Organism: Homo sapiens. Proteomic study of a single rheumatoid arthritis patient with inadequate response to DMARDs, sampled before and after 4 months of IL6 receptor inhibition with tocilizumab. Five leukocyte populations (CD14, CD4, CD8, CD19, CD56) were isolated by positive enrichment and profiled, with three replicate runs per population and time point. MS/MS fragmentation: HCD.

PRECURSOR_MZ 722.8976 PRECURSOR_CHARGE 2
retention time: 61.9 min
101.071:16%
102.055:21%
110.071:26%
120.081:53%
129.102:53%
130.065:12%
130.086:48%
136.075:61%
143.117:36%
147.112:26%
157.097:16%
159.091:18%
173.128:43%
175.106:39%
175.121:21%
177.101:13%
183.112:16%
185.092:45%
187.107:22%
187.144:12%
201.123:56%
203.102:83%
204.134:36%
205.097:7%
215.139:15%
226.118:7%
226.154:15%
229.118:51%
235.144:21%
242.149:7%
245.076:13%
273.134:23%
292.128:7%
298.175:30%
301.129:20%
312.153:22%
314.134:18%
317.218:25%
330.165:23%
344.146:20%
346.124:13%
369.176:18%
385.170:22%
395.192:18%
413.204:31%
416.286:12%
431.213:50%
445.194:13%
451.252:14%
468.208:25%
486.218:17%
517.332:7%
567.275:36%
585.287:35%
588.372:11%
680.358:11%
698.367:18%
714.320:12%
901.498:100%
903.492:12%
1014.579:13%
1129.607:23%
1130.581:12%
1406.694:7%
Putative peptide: TTIDLPTDATVIGK
How sure: confident
Monoisotopic mass: 1443.7821 Da
Intensity explained: 50%
Source protein: C2 domain-containing protein 5 (C2CD5, Q86YS7)
Organism: Homo sapiens
Neutral mass: 1443.781 Da
Stretches of unproven order: P6-D8
Fragment ions: 129.10 [y1-18], 130.09 [y1-17], 147.11 [y1], 175.11 [a2], 185.09 [b2-18], 187.11 [y2-17], 203.10 [b2], 204.13 [y2], 298.18 [b3-18], 312.15 [internal-TID-18], 314.13 [internal-PTD], 317.22 [y3], 330.17 [internal-TID], 385.17 [internal-PTDA], 413.20 [b4-18], 416.29 [y4], 431.21 [b4], 451.25 [y9^2], 486.22 [internal-PTDAT], 517.33 [y5], 585.29 [internal-PTDATV], 588.37 [y6], 901.50 [y9], 1014.58 [y10], 1129.61 [y11]